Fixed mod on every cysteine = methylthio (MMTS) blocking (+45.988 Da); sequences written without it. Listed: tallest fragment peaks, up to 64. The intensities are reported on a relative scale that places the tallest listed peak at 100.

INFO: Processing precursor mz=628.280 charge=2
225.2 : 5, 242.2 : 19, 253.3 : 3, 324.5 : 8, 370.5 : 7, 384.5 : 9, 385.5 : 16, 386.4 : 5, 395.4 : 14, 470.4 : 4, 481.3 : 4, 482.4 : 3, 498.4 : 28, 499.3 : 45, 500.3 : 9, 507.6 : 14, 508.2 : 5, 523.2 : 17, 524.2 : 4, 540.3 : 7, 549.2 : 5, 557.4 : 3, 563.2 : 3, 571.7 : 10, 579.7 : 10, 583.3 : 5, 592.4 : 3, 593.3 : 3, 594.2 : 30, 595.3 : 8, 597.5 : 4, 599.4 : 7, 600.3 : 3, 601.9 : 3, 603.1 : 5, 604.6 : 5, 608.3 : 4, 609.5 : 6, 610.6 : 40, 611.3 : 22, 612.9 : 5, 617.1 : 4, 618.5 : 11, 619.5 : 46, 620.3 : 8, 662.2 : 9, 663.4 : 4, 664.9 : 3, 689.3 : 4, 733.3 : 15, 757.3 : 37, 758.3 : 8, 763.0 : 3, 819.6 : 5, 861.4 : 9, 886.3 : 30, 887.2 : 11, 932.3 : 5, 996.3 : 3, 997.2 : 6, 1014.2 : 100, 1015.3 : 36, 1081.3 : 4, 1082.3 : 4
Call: LQQEYAQACR - confident
Formula: C51H82N16O17S2 | Intensity explained: 63% | Bond coverage: 9 of 9 | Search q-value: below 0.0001 | Source protein: Uncharacterized protein (BEMITA_LOCUS10834, A0A9P0AFZ0) | Protein positions: 1237-1246 | Measured neutral mass: 1254.545 Da | Order not shown by the fragments: none
Marked peaks:
  523.2 y4
  594.2 y5
  757.3 y6
  886.3 y7
  1014.2 y8
  507.6 y8 2+
  571.7 y9 2+
  242.2 b2
  499.3 b4
  662.2 b5
  733.3 b6
  861.4 b7
  932.3 b8
  1081.3 b9
  996.3 y8-H2O
  225.2 b2-NH3
  481.3 b4-H2O
  619.5 precursor-H2O 2+
  500.3 b4 13C
  524.2 y4 13C
  595.3 y5 13C
  663.4 b5 13C
  758.3 y6 13C
  887.2 y7 13C
  1015.3 y8 13C
  1082.3 b9 13C

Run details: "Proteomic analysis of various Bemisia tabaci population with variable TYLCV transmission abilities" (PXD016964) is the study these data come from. The sample originates from Bemisia tabaci. The sample: material: whole adult insects; medium: cotton seedlings. Proteins were digested with trypsin. Instrument used: LTQ Orbitrap Velos. Low-resolution MS/MS; allow 0.5 m/z on fragment masses.